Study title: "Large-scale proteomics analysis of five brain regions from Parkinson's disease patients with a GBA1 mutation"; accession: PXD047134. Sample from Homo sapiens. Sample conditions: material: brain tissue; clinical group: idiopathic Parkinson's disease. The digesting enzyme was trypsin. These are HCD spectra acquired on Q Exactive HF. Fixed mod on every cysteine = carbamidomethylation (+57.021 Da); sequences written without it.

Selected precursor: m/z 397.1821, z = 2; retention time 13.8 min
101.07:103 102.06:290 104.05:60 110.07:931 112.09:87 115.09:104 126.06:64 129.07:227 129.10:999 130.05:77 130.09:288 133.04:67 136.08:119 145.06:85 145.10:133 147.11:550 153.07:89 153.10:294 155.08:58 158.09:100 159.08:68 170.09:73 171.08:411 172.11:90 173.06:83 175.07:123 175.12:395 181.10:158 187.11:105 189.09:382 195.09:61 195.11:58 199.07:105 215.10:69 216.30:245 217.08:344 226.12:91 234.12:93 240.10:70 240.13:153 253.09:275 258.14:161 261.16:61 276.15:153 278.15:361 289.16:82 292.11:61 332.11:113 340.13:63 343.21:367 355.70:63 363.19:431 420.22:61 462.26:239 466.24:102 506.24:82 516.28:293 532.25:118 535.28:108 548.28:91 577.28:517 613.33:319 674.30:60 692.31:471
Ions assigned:
mz,ion
102.06,imm E
129.10,y1-H2O
130.09,y1-NH3
147.11,y1
189.09,a2
199.07,b2-H2O
217.08,b2
258.14,y2-H2O
276.15,y2
332.11,b3
363.19,y3
462.26,y4
577.28,y5
674.30,y6-H2O
692.31,y6
Rank 1: TDDVSEK
ID confidence: firm
Next best: none in contention
PTMs: none
Monoisotopic mass: 792.3501 Da
Bond coverage: 6 of 6
Source protein: Phospholipid-transporting ATPase IA (ATP8A1, Q9Y2Q0)
Residues: 21-27
Residues the ladder does not order: none